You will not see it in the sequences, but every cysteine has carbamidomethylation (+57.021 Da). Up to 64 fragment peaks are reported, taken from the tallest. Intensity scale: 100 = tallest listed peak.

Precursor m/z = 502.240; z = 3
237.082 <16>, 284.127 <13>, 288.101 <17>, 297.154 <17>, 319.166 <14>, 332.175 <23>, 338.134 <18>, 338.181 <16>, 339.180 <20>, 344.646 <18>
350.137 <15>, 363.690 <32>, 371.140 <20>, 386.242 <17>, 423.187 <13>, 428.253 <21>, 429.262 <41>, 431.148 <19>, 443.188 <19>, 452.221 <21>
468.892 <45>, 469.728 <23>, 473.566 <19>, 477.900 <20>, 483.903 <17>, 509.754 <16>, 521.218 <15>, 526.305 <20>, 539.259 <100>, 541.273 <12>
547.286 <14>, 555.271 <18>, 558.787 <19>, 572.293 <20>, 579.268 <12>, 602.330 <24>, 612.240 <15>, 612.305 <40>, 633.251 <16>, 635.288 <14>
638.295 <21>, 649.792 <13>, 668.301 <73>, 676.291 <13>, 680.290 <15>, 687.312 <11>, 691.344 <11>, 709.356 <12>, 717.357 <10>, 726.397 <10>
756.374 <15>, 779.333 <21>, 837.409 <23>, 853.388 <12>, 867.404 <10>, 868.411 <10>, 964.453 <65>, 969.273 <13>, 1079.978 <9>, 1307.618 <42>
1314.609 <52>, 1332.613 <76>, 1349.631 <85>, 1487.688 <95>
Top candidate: GPEEKPAQESNYR, almost certain
Theoretical neutral mass: 1503.6954 Da | Cleavages seen: 8 of 12 | From protein: Sodium-dependent phosphate transporter 2 (SLC20A2, Q08357) | Position in protein: 366-378 | Organism: Homo sapiens | Measured neutral mass: 1503.698 Da | Order not shown by the fragments: G1-E3, E4-K5, Y12-R13
Fragment annotation:
284.13	b3
338.18	y2
452.22	y3
539.26	y4
668.30	y5
691.34	b7-H2O
709.36	b7
779.33	y6-NH3
837.41	b8
867.40	y7
868.41	y7 isotope
964.45	y8
1332.61	y11-H2O

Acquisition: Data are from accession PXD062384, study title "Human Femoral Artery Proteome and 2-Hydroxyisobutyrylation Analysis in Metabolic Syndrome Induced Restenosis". The specimen is from Homo sapiens. Proteins were cut into peptides with trypsin. Instrument of acquisition: timsTOF Pro. Where isotope peaks gave a fragment's charge, it was converted to its singly charged m/z.